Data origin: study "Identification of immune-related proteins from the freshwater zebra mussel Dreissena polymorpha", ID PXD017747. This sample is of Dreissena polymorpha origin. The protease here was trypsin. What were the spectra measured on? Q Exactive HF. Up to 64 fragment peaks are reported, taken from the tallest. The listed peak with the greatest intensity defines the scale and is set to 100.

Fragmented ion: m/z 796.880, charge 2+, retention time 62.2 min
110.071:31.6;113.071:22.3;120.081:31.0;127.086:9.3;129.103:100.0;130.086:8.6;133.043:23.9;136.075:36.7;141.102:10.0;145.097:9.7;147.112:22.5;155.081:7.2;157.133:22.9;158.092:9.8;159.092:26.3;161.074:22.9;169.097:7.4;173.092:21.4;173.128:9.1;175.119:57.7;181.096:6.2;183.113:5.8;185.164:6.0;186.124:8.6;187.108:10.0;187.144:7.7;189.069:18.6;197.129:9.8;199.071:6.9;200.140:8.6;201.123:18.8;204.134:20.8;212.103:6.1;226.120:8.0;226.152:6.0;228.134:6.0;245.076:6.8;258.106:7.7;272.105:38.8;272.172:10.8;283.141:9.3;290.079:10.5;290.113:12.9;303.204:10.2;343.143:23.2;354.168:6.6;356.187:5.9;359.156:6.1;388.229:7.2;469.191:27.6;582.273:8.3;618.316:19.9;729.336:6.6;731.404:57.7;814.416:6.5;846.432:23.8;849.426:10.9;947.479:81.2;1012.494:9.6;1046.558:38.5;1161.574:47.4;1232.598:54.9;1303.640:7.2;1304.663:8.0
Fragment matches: 175.119 is y1 +R, 388.229 is y3 +NV, 618.316 is y5 +TE, 731.404 is y6 +L, 846.432 is y7 +D, 947.479 is y8 +T, 1046.558 is y9 +V, 1161.574 is y10 +D, 1232.598 is y11 +A, 1303.640 is y12 +A, 189.069 is b2 +GM, 290.113 is b3 +T, 158.092 is y1-NH3, 272.105 is b3-H2O, 343.143 is b4-H2O, 161.074 is a2, 145.097 is int. TA-CO, 155.081 is int. TA-H2O, 173.092 is int. TA, 173.128 is int. VT-CO, 183.113 is int. VT-H2O, 201.123 is int. VT, 258.106 is int. AAD, 359.156 is int. TAAD
Proposed sequence: GMTAADVTDLTENVR - 99%
Elemental formula: C64H109N19O26S | Explained intensity: 50% | Cleavages seen: 11 of 14 | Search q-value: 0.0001 | Neutral mass: 1591.745 Da